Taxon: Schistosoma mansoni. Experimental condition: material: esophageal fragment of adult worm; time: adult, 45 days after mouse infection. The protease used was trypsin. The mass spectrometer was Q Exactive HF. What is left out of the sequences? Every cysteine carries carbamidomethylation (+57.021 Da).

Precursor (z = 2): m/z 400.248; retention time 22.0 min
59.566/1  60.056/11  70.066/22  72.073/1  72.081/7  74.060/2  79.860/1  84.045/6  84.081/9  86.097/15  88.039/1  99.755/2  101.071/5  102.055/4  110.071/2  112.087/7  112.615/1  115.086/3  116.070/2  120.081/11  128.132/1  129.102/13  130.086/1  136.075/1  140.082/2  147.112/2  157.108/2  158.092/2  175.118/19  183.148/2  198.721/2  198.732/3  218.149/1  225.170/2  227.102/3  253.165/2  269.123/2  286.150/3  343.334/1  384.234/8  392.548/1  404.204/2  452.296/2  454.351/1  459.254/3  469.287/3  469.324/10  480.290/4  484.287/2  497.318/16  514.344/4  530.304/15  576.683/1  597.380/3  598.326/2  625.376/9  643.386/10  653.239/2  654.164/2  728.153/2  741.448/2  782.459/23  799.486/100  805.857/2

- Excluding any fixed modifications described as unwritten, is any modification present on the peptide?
  None to report.

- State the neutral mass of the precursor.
  Neutral mass: 798.481 Da; formula: (m/z − 1.00728) × 2.

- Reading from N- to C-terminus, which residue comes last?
  Arginine, symbol R.

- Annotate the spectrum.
  y1 175.12
y5 530.30
y6 643.39
b4 384.23
b5 497.32
b6 625.38
y1-H2O 157.11
y1-NH3 158.09
y2-NH3 286.15
b2-NH3 253.17
b5-NH3 480.29
a5 469.32
a6 597.38
p 799.49
imm. Q-NH3 84.05
imm. L/I 86.10
imm. Q 101.07
imm. R-NH3 112.09

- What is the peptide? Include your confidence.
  {"RLGGLQR": "very high, 99%"}

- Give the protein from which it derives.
  Spectrin beta chain (A0A3Q0KNV9), residues 1002 to 1008.

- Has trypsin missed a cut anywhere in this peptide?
  Cleavage did not occur after R1; the total is 1.

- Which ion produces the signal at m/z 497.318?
  Identity of m/z 497.318: b5 - the first 5 residues (RLGGL), charge 1+.